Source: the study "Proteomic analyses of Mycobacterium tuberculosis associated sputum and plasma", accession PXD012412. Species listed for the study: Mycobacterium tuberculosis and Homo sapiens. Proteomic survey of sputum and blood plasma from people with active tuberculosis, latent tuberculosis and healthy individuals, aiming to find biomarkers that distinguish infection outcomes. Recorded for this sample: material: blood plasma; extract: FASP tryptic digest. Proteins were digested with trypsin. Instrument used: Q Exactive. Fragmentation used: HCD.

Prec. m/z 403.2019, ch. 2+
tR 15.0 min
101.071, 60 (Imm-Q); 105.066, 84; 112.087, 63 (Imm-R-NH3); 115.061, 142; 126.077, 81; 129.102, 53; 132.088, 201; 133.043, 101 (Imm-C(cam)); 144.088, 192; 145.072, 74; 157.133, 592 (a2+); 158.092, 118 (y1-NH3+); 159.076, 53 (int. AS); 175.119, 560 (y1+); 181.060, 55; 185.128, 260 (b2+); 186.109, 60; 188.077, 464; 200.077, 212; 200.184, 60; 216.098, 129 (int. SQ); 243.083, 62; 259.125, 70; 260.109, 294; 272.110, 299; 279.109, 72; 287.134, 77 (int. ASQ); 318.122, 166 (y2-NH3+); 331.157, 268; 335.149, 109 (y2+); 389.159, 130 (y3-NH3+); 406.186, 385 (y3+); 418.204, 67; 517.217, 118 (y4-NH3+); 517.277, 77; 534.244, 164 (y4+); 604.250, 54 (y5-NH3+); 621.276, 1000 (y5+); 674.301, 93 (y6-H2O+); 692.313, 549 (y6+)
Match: LASQAC(cam)R
Probability correct: 99%
Lower-ranked matches: none in contention
Modifications: carbamidomethylation on C6
Elemental formula: C31H56N12O11S
Theoretical neutral mass: 804.3912 Da
Precursor mass error: -2.4 ppm
Explained intensity: 62%
Cleavages seen: 6 of 6
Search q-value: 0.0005
Protein match: Coagulation factor XII (F12, P00748)
Protein positions: 173-179
Organism: Homo sapiens
Precursor neutral mass: 804.389 Da
Order not fixed by the main ion series: none